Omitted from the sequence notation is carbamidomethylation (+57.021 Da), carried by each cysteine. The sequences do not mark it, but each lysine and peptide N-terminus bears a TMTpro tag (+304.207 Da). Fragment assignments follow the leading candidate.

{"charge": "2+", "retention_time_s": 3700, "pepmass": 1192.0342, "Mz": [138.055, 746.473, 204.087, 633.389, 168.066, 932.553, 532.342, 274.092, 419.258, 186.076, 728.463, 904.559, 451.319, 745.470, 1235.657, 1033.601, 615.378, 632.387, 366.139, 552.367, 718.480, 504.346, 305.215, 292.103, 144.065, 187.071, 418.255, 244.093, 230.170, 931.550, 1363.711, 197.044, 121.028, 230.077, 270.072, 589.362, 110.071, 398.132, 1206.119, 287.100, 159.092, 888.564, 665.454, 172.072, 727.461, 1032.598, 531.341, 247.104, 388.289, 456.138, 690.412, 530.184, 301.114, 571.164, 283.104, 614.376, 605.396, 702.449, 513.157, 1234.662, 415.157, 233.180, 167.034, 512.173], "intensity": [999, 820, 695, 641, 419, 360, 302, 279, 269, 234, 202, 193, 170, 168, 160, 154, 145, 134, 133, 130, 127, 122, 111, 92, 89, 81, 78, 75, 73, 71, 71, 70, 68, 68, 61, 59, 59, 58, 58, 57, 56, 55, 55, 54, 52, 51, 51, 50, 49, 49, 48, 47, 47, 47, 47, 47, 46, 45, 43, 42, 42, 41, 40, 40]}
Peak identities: [(247.104, "y2+"), (419.258, "b1+"), (532.342, "b2+"), (633.389, "b3+"), (746.473, "b4+"), (932.553, "b5+"), (1033.601, "b6+"), (1235.657, "b8+"), (1363.711, "b9+"), (230.077, "y2-NH3+"), (287.100, "y3-NH3+"), (415.157, "y4-H2O+"), (530.184, "y6-NH3+"), (615.378, "b3-H2O+"), (728.463, "b4-H2O+"), (504.346, "a2+"), (605.396, "a3+"), (718.480, "a4+"), (904.559, "a5+"), (244.093, "internal GGE"), (283.104, "internal EGN-H2O"), (301.114, "internal EGN"), (159.092, "imm(W)"), (305.215, "intact tag")]
Candidate sequences:
- NLTLWTSDQQDDDGGEGNN, confident
Modified residues: only the fixed ones; Monoisotopic mass: 2382.0532 Da; Backbone bonds with an ion: 9 of 18; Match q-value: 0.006; Protein match: 14-3-3 protein gamma (YWHAG, P61981); Location: 229-247; Specificity: one end was not made by the enzyme; Stretches of unproven order: S7-D8, Q10-G17

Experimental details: The analysed material came from Homo sapiens. Experimental condition: strain: HEC-50B; material: cells; time: 12 days culture; extract: phosphopeptides (Fe-NTA enrichment); mixed conditions: wild type and MAPK14 knockout, 2D monolayer and 3D spheroid; fraction: 4. Digested with trypsin. Mass spectrometer: Orbitrap Exploris 480. Fragmentation method: HCD.